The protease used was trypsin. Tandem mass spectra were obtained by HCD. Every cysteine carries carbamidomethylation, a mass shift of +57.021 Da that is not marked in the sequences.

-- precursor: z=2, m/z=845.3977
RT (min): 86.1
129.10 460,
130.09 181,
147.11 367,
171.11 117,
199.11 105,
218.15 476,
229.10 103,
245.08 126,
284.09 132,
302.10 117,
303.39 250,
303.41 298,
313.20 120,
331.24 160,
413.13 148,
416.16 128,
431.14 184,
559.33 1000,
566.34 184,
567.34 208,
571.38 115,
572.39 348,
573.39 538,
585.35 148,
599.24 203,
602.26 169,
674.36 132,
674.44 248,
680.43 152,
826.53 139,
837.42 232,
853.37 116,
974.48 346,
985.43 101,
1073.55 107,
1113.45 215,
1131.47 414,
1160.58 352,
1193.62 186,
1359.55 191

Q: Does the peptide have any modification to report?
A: Nope.

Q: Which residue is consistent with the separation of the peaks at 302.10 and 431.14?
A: The observed gap, 129.04, agrees with the residue mass of glutamate (E), 129.04.

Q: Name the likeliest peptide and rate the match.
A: EGDEVSVHYDPMIAK, very high

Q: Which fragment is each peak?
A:
* 129.10 = y1-H2O
* 130.09 = y1-NH3
* 147.11 = y1
* 218.15 = y2
* 229.10 = int PM
* 245.08 = int DE
* 284.09 = b3-H2O
* 302.10 = b3
* 331.24 = y3
* 413.13 = b4-H2O
* 416.16 = int HYD
* 431.14 = b4
* 559.33 = y5
* 599.24 = b6-H2O
* 674.36 = y6
* 837.42 = y7
* 853.37 = b8
* 974.48 = y8
* 1073.55 = y9
* 1113.45 = b10-H2O
* 1131.47 = b10
* 1160.58 = y10
* 1359.55 = b12